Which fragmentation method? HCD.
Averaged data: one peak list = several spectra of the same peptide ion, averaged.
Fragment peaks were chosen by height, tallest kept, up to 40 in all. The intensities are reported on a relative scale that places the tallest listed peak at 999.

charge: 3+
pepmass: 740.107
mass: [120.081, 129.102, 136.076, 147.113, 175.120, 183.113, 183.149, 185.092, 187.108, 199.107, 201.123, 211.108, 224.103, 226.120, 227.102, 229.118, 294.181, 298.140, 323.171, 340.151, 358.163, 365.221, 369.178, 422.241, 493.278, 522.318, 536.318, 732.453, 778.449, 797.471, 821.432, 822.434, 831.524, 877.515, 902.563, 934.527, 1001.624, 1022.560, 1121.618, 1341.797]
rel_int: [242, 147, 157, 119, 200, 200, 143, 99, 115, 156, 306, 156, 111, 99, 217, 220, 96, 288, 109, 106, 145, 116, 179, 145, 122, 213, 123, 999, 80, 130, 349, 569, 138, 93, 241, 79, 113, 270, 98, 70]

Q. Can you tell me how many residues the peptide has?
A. The peptide has 23 residues.

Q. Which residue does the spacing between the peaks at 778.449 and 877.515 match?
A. The match is valine (V): gap 99.066, residue mass 99.068.

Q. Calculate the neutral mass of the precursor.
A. The value is 2217.299 Da, the product of (m/z − 1.00728) and 3.

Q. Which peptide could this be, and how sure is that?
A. AGPPVASVVVGPSVVAVPLPLHR
Reliability: 99%

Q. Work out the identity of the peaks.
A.
  175.12 y1
  522.32 y4
  732.45 y6
  831.52 y7
  902.56 y8
  1001.62 y9
  1341.80 y13
  226.12 b3
  323.17 b4
  422.24 b5
  493.28 b6
  778.45 b9
  877.52 b10
  934.53 b11
  294.18 PPV internal
  365.22 PPVA internal

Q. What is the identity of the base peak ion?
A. The ion y6 accounts for m/z 732.453: the last 6 residues (PLPLHR), charge 1+.